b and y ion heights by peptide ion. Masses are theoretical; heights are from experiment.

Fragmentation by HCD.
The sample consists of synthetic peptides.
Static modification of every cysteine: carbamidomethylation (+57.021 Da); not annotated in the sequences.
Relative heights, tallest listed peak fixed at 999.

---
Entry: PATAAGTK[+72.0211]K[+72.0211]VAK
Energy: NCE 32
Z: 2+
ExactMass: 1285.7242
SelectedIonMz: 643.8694
m_z: [875.520, 946.557, 169.097, 1118.642, 270.145, 517.334, 218.150, 147.113, 1189.679, 412.219, 341.182, 1017.594, 485.764, 1140.626, 1069.589, 317.218, 717.451, 469.241]
h: [999, 924, 840, 639, 561, 556, 521, 515, 284, 284, 277, 146, 106, 85, 73, 72, 56, 51]
ion: ["y7", "y8", "b2", "y10", "b3", "y4", "y2", "y1", "y11", "b5", "b4", "y9", "b9²⁺", "b11", "b10", "y3", "y5", "b6"]

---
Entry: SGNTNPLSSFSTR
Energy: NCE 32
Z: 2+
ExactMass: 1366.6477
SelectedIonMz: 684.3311
m_z: [894.468, 684.331, 175.119, 259.104, 597.299, 360.151, 797.415, 145.061, 474.194, 1109.559, 363.199, 510.267, 771.363, 447.738, 1280.623]
h: [999, 764, 501, 183, 114, 96, 77, 71, 45, 45, 44, 38, 38, 4, 3]
ion: ["y8", "y6", "y1", "b3", "y5", "b4", "y7", "b2", "b5", "y10", "y3", "y4", "b8", "y8²⁺", "y12"]

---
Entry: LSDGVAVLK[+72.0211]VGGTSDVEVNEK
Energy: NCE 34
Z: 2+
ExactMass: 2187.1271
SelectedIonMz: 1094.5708
m_z: [1134.527, 1233.596, 1546.796, 1433.712, 390.198, 489.267, 618.309, 642.346, 1077.506, 373.172, 543.277, 717.378, 1716.901, 919.437, 472.240, 1645.864, 1020.484, 755.430, 832.405, 955.546, 201.123, 276.155, 147.113, 316.150]
h: [999, 621, 458, 417, 368, 367, 301, 286, 245, 200, 200, 195, 141, 141, 135, 114, 108, 102, 81, 64, 58, 56, 43, 36]
ion: ["y11", "y12", "y14", "y13", "y3", "y4", "y5", "b7", "y10", "b4", "b6", "y6", "y16", "y8", "b5", "y15", "y9", "b8", "y7", "b9", "b2", "y2", "y1", "b3"]